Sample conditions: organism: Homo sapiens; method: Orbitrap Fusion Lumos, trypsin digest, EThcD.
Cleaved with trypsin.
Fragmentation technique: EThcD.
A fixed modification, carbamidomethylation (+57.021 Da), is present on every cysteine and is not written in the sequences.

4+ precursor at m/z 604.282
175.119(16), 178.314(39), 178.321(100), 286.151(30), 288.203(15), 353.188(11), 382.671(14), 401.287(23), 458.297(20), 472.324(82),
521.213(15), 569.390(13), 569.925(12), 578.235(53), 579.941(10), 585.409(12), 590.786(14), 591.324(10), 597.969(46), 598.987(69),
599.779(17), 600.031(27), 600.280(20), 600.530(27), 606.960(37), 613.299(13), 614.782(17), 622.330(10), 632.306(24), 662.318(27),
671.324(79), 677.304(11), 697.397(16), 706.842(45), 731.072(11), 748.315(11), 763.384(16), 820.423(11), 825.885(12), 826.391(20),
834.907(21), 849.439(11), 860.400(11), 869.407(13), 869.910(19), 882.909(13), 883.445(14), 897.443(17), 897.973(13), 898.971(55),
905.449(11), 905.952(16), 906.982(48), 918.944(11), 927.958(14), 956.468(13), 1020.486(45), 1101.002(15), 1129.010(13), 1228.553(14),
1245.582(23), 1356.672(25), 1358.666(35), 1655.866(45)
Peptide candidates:
1) KDPFM(+15.99)LHYNFPPFSVGECGR (very likely)
Mods: oxidation on M5; Monoisotopic mass: 2413.0984 Da; Intensity explained: 23%; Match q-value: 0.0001; Neutral mass: 2413.099 Da; Order not fixed by the main ion series: K1-F13, C18-G19
Peak identities: [(578.24, "y5+"), (1020.49, "c17++"), (600.03, "p-NH3++++"), (600.53, "p-NH3++++ 2nd isotope"), (826.39, "b13++ isotope"), (600.28, "p-NH3++++ isotope"), (869.91, "b14++ isotope"), (599.78, "p-H2O++++"), (175.12, "y1+"), (521.21, "y4+"), (382.67, "y7++"), (869.41, "b14++"), (1129.01, "c19++"), (825.89, "b13++"), (860.40, "b14-H2O++"), (677.30, "y6+"), (918.94, "b15++"), (748.32, "z7+"), (579.94, "b14+++")]
Probably co-isolated: VLVEEPSEEDTIAILR [z=3] - y2+ 288.20, y3+ 401.29, y4+ 472.32, y5+ 585.41, b8+ 883.45, b11+ 1228.55